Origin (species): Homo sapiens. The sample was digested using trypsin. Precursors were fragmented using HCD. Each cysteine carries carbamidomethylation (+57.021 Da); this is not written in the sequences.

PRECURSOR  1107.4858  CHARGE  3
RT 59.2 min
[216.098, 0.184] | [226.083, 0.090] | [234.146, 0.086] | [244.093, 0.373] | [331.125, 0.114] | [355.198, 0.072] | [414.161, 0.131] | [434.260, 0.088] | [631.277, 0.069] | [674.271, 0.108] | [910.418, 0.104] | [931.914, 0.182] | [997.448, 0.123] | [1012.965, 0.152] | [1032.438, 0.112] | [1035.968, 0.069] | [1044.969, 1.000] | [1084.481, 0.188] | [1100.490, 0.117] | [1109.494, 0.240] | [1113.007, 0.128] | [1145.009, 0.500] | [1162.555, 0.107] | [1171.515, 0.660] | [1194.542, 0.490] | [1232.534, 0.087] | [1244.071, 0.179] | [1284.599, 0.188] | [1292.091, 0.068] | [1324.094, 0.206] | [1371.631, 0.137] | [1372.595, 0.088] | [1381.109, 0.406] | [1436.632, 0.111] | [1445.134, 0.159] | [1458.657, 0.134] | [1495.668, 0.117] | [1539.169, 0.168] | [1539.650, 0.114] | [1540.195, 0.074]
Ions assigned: 234.146 [y2 +SK]; 434.260 [y4 +SL]; 910.418 [y8]; 997.448 [y9 +S]; 1084.481 [y10 +S]; 1171.515 [y11 +S]; 1284.599 [y12 +I]; 1371.631 [y13 +S]; 1458.657 [y14 +S]; 1044.969 [y19^2]; 1109.494 [y20^2 +E]; 1145.009 [y21^2 +A]; 1194.542 [y22^2 +V]; 1244.071 [y23^2 +V]; 1324.094 [y24^2 +C]; 1381.109 [y25^2 +N]; 1445.134 [y26^2 +Q]; 1495.668 [y27^2 +T]; 1539.169 [y28^2 +S]; 244.093 [b2 +NE]; 331.125 [b3 +S]; 674.271 [b6 +TQN]; 1032.438 [b9 +CVV]; 1232.534 [b11 +AE]; 1012.965 [y19-64^2]; 1035.968 [y19-18^2]; 1100.490 [y20-18^2]; 1113.007 [y21-64^2]; 1292.091 [y24-64^2]; 1372.595 [y25-17^2]; 1436.632 [y26-17^2]; 226.083 [b2-18]; 414.161 [b4-18]; 216.098 [a2]; 355.198 [PEK internal]; 631.277 [PEKM(ox)E internal]
Sequences that fit:
1) NESTQNCVVAEPEKM(ox)ESSISSSSEEMSLSK (99%)
PTMs: oxidation on M15 | Formula: C131H218N36O58S3 | Mass error: -0.7 ppm | Share of listed intensity explained: 94% | Protein: Alpha-S1-casein (CSN1S1, P47710) | Protein positions: 69-98 | Order not fixed by the main ion series: N1-E2, P12-E16, S23-M26, S27-L28, S29-K30